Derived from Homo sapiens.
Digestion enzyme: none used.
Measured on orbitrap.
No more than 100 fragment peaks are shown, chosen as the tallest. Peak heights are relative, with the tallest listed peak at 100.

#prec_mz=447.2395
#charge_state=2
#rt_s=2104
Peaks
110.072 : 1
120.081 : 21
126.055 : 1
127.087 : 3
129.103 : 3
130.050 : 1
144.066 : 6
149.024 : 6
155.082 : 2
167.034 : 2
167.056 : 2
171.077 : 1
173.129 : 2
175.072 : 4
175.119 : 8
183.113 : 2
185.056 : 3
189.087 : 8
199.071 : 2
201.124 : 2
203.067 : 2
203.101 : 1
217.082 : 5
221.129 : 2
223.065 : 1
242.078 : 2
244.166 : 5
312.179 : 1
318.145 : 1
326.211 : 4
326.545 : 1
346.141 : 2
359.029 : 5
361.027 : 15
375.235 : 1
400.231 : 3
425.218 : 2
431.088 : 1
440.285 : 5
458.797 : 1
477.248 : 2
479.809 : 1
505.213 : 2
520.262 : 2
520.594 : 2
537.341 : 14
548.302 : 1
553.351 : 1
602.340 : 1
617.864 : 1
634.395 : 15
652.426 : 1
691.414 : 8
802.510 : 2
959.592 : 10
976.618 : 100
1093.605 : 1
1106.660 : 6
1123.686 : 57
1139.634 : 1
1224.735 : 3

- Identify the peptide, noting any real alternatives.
  DSGPPPVPK
Confidence: high

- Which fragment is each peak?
  y6 (634.395), y5 (537.341), y7 (691.414), y4 (440.285), y2 (244.166), y3-17 (326.211), a2 (175.072), y1-18 (129.103), b2-18 (185.056), b3-18 (242.078), b2 (203.067)
Another precursor seems to contribute: DTFPARVIKHR [z=3] - y1 (175.119), b2 (217.082), y2 (312.179), y5 (652.426), y8 (976.618), y9 (1123.686), y10 (1224.735)